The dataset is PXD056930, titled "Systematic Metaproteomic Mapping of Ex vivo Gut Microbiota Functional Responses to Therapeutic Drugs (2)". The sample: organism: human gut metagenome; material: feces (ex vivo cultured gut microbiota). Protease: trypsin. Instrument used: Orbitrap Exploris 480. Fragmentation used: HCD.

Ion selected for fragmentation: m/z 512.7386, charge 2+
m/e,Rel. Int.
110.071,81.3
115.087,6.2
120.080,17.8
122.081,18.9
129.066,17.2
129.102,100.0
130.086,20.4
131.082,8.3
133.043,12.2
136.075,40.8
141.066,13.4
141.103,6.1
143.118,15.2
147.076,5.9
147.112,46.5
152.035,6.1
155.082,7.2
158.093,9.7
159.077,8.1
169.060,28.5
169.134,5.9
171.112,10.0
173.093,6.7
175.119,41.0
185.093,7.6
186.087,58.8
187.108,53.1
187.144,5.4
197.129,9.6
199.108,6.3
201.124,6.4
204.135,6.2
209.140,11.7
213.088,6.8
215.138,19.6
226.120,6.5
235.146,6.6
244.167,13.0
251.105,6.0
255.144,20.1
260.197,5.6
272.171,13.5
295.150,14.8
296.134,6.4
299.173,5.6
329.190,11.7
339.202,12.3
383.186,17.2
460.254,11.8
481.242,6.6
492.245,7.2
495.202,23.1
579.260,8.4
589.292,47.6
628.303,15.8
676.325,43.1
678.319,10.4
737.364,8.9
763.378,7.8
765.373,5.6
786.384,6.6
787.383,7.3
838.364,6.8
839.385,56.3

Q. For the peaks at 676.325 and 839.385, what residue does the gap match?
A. Subtraction gives 163.060, which matches the residue mass of tyrosine (Y) (163.063).

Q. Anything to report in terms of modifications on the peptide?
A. No modifications to list.

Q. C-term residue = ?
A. It is arginine (R).

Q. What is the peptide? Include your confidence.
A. GQYSPTSER
Posterior probability: 0.99

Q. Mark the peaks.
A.
m/z 175.12: y1
m/z 492.25: y4
m/z 589.29: y5
m/z 295.15: y5++
m/z 676.33: y6
m/z 839.39: y7
m/z 186.09: b2
m/z 169.06: b2-NH3
m/z 158.09: a2
m/z 136.08: immonium Y

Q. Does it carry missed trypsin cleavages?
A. None.